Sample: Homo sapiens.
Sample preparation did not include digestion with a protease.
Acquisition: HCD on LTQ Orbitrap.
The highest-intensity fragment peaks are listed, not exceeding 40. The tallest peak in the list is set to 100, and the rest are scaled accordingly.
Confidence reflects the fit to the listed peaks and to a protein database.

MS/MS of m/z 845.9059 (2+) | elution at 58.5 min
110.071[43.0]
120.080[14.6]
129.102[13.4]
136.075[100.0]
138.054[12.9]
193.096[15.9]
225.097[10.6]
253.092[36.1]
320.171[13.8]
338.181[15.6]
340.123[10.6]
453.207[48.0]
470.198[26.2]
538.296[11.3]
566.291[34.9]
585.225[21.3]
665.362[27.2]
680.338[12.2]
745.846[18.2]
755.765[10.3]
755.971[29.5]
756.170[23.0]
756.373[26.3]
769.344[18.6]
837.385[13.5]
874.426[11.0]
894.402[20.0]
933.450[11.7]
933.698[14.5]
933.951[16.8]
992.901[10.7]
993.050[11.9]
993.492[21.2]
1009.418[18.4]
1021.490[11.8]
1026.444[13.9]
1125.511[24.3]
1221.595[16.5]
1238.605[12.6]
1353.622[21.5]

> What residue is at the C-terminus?
Residue: aspartate (D).

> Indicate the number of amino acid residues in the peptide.
15 residues.

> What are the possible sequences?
{"LSHDLVQEAIDHAQD": "very strong"}

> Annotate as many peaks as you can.
453.207: b4
110.071: imm(H)
253.092: internal HD
566.291: b5
665.362: b6
470.198: y4
1125.511: y10
1353.622: y12
585.225: y5
993.492: b9
769.344: y7
1009.418: y9-NH3
745.846: y13++
338.181: b3
1026.444: y9
320.171: b3-H2O
837.385: p-NH3++
1238.605: y11
538.296: a5
340.123: internal SHD
225.097: internal SH

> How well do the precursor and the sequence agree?
The theoretical value, m/z 845.9052, yields a relative error of +0.8 ppm.

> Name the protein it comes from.
Laminin subunit alpha-4 (LAMA4, Q16363), residues 582 to 596.

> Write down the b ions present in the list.
b3, b4, b5, b6 and b9.

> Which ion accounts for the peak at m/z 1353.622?
For m/z 1353.622, the assignment is y12: the last 12 residues (DLVQEAIDHAQD), charge 1+.